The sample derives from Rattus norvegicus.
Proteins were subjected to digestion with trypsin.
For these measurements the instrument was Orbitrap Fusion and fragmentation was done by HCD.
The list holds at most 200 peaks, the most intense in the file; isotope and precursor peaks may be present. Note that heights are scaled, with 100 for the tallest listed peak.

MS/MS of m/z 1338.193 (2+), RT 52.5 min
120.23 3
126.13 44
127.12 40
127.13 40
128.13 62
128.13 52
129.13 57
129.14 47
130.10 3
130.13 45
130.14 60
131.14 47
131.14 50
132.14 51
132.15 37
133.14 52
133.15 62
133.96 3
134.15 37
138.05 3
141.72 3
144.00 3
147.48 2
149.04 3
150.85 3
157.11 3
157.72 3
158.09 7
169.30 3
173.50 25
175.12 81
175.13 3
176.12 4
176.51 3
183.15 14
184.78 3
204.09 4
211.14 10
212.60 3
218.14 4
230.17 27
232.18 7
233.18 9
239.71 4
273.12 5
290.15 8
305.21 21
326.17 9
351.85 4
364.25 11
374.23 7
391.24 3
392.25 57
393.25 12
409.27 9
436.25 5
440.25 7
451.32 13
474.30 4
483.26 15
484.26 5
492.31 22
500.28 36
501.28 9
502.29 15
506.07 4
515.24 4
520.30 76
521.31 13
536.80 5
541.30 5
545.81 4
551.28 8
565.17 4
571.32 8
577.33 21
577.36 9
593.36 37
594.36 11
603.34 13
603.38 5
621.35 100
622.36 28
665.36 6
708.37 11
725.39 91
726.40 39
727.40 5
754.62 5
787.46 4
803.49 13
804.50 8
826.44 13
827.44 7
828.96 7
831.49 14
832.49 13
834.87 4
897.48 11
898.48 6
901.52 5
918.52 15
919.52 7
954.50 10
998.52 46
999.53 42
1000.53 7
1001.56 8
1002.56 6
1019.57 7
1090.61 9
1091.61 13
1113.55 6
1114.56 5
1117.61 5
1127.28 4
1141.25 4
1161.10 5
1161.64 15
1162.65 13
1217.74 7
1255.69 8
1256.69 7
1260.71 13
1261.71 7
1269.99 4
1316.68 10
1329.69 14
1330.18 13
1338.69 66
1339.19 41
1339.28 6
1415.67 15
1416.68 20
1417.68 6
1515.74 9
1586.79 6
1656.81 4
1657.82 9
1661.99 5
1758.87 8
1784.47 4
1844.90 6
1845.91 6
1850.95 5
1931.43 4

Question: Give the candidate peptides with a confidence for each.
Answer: [+304.2071]-SQTPLSTAAVSSQDTATPGAPLDR [99%]

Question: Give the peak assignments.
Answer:
m/z 126.13: reporter
m/z 127.12: reporter
m/z 127.13: reporter
m/z 128.13: reporter
m/z 128.13: reporter
m/z 129.13: reporter
m/z 129.14: reporter
m/z 130.13: reporter
m/z 130.14: reporter
m/z 131.14: reporter
m/z 131.14: reporter
m/z 132.14: reporter
m/z 132.15: reporter
m/z 133.14: reporter
m/z 133.15: reporter
m/z 134.15: reporter
m/z 157.11: y1-H2O
m/z 158.09: y1-NH3
m/z 175.12: y1
m/z 176.12: y1 isotope
m/z 183.15: internal PL-CO
m/z 211.14: internal PL
m/z 273.12: y2-NH3
m/z 290.15: y2
m/z 305.21: whole tag
m/z 326.17: internal PLD
m/z 364.25: a1
m/z 392.25: b1
m/z 393.25: b1 isotope
m/z 436.25: internal PGAPL
m/z 440.25: internal QTPL
m/z 483.26: y4-NH3
m/z 484.26: y4-NH3 isotope
m/z 492.31: a2
m/z 500.28: y4
m/z 501.28: y4 isotope
m/z 502.29: b2-H2O
m/z 520.30: b2
m/z 521.31: b2 isotope
m/z 541.30: internal PLSTAA
m/z 551.28: internal PGAPLD
m/z 571.32: y5
m/z 593.36: a3
m/z 594.36: a3 isotope
m/z 603.34: b3-H2O
m/z 621.35: b3
m/z 622.36: b3 isotope
m/z 708.37: y7-NH3
m/z 725.39: y7
m/z 726.40: y7 isotope
m/z 727.40: y7 2nd isotope
m/z 803.49: a5
m/z 804.50: a5 isotope
m/z 826.44: y8
m/z 827.44: y8 isotope
m/z 831.49: b5
m/z 832.49: b5 isotope
m/z 897.48: y9
m/z 898.48: y9 isotope
m/z 918.52: b6
m/z 919.52: b6 isotope
m/z 998.52: y10
m/z 999.53: y10 isotope
m/z 1000.53: y10 2nd isotope
m/z 1001.56: b7-H2O
m/z 1002.56: b7-H2O isotope
m/z 1019.57: b7
m/z 1090.61: b8
m/z 1091.61: b8 isotope
m/z 1113.55: y11
m/z 1114.56: y11 isotope
m/z 1161.64: b9
m/z 1162.65: b9 isotope
m/z 1260.71: b10
m/z 1261.71: b10 isotope
m/z 1329.69: precursor-NH3++
m/z 1330.18: precursor-NH3++ isotope
m/z 1415.67: y14
m/z 1416.68: y14 isotope
m/z 1417.68: y14 2nd isotope
m/z 1656.81: y17
m/z 1844.90: y19
m/z 1845.91: y19 isotope

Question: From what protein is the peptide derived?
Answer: Regulating synaptic membrane exocytosis 1 (Rims1, A0A0G2KAV8), residues 241 to 264.

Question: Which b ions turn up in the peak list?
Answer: b1, b2, b3, b5, b6, b7, b8, b9 and b10.

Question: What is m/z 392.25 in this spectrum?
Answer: That peak, m/z 392.25, is b1: the first residue (S), charge 1+.